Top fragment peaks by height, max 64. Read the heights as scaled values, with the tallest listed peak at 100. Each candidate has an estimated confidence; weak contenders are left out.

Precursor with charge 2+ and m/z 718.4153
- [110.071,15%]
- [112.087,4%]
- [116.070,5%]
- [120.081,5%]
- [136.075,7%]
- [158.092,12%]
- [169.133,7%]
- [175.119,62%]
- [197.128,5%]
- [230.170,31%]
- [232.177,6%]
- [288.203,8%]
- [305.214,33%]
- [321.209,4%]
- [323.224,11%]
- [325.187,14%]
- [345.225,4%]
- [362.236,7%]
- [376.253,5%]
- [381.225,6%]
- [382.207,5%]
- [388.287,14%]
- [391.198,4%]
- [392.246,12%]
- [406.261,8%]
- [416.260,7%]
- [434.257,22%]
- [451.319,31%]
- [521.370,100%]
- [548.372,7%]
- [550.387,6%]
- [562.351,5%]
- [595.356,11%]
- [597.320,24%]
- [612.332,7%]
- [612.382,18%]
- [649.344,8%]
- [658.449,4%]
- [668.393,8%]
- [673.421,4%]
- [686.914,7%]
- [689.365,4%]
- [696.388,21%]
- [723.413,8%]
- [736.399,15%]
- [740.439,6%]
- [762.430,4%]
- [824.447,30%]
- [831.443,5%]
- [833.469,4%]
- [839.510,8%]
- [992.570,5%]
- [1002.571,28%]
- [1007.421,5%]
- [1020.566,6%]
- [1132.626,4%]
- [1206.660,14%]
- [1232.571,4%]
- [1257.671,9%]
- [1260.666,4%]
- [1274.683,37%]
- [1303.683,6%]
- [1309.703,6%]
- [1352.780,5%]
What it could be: {"[+304.2071]-EYVQPVQLR": 0.99}
PTMs: a TMTpro tag on the N-terminus
Theoretical neutral mass: 1434.8156 Da
Bonds covered: 7 of 8
Annotation:
112.087  Imm-R-NH3
136.075  Imm-Y
158.092  y_1-NH3
175.119  y_1
288.203  y_2
305.214  whole tag
325.187  int(VQP)
391.198  int(YVQ)
406.261  a_1
416.260  y_3
434.257  b_1
595.356  y_5-NH3
597.320  b_2
612.382  y_5
668.393  a_3
696.388  b_3
723.413  y_6-NH3
740.439  y_6
824.447  b_4
839.510  y_7
992.570  a_6
1002.571  y_8
1020.566  b_6

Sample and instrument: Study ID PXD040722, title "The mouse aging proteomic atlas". This sample is of Mus musculus origin. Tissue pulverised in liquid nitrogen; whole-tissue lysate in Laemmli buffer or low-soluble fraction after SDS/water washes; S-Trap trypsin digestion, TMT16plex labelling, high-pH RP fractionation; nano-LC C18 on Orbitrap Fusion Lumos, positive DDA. Experimental condition: strain: C57BL/6J; genotype: wild type; mixed in run: ages 6, 15, 24 and 30 months. Digestion was done with trypsin. MS used: Orbitrap Fusion Lumos.